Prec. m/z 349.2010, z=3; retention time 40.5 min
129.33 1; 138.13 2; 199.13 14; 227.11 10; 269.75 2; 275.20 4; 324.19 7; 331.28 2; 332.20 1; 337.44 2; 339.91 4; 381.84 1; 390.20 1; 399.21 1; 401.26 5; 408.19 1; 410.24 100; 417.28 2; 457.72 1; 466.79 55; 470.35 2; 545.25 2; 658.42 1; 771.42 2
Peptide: ILGN(+0.98)GSLDKK
Conf.: 98%
Other contenders: none found
Theoretical neutral mass: 1044.5815 Da
Mass error: -0.3 ppm
Explained intensity: 89%
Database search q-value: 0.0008
From protein: Large ribosomal subunit protein uL15 (rplO, A6QJ73)
Organism: Staphylococcus aureus
Observed mass: 1044.581 Da
Order taken from the database: G3-N4, G5-L7
Annotated peaks: 275.20 is y2 | 390.20 is y3 | 324.19 is y6^2 | 410.24 is y8^2 | 466.79 is y9^2 | 227.11 is b2 | 399.21 is b4 | 771.42 is b8 | 401.26 is y8-H2O^2 | 199.13 is a2

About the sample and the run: The biological material was derived from Staphylococcus aureus subsp. aureus str. Newman. Digested with trypsin. Peptides were fragmented with CID. The fragment scans are low resolution (about ±0.5 m/z).